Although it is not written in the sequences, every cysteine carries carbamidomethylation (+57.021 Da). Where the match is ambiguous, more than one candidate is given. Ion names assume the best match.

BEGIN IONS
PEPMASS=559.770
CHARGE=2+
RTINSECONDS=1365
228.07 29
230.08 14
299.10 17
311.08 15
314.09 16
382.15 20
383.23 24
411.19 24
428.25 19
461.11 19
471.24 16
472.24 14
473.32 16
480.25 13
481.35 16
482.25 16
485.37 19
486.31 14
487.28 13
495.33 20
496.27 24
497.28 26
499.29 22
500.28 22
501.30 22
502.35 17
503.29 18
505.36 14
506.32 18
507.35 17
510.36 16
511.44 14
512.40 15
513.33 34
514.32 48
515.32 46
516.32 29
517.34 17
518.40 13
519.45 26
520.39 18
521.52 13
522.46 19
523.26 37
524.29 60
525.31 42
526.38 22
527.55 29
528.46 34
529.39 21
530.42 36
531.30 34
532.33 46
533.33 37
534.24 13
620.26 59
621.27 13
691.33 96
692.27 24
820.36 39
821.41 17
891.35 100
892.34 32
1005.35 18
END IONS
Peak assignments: 620.26 y5, 691.33 y6 +A, 820.36 y7 +E, 891.35 y8 +A, 1005.35 y9 +N, 503.29 y9^2+, 228.07 b2 +IN, 299.10 b3 +A, 428.25 b4 +E, 499.29 b5 +A, 411.19 b4-17, 482.25 b5-17, 471.24 a5, 621.27 y5 M+1, 692.27 y6 M+1, 821.41 y7 M+1, 892.34 y8 M+1
Interpretation: INAEASQEEK
Reliability: confident
Other candidates: n/a
Modifications: none
Molecular formula: C45H75N13O20
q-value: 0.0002
Protein match: EF-hand domain-containing protein (TCDM_03738, V5DJB6)
Protein's organism: Trypanosoma cruzi
Order taken from the database: S6-K10

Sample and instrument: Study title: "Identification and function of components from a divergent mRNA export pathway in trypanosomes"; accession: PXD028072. organism=Trypanosoma cruzi Dm28c. Sample details: strain: Dm28c; genotype: wild type. Proteolysis: trypsin. Instrument used: LTQ Orbitrap XL ETD. Fragment tolerance: 0.5 m/z.